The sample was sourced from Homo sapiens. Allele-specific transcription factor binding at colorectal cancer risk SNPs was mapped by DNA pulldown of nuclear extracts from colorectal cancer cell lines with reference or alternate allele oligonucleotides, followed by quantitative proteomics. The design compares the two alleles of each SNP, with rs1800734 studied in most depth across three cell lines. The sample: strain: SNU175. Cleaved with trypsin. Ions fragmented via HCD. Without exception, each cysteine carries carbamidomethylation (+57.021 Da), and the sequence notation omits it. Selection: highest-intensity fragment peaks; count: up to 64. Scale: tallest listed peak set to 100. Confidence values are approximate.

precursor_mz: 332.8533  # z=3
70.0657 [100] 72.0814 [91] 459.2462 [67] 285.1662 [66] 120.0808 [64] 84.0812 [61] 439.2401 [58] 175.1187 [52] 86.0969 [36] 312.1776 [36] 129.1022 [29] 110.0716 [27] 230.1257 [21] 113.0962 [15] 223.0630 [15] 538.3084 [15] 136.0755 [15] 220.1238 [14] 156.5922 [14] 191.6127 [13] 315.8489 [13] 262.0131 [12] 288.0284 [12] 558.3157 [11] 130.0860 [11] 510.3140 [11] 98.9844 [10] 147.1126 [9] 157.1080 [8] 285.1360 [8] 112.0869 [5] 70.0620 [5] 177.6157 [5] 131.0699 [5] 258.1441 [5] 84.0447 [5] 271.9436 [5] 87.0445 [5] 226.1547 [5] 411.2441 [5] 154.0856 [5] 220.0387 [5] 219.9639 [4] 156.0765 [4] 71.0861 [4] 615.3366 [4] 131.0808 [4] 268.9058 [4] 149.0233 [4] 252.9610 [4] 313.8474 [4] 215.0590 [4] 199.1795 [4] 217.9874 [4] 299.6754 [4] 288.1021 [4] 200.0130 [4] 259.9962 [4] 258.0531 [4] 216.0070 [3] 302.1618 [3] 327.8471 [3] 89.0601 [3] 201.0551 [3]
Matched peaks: 175.12 [y1] | 312.18 [y2] | 156.59 [y2++] | 459.25 [y3] | 230.13 [y3++] | 558.32 [y4] | 615.34 [y5] | 285.17 [b2] | 191.61 [b3++] | 439.24 [b4] | 220.12 [b4++] | 538.31 [b5] | 157.11 [y1-H2O] | 411.24 [a4] | 510.31 [a5] | 285.14 [int FH] | 70.07 [Imm-P] | 72.08 [Imm-V] | 84.04 [Imm-Q-NH3] | 110.07 [Imm-H] | 112.09 [Imm-R-NH3] | 120.08 [Imm-F]
Rank 1: RQPGVFHR (firm)
Modifications: none | Error: -3.3 ppm | Intensity explained: 66% | Bond coverage: 6 of 7 | Source protein: Transcription termination factor 1, mitochondrial (MTERF1, Q99551) | Species: Homo sapiens | Measured neutral mass: 995.538 Da | Residues whose order the peaks leave open: R1-Q2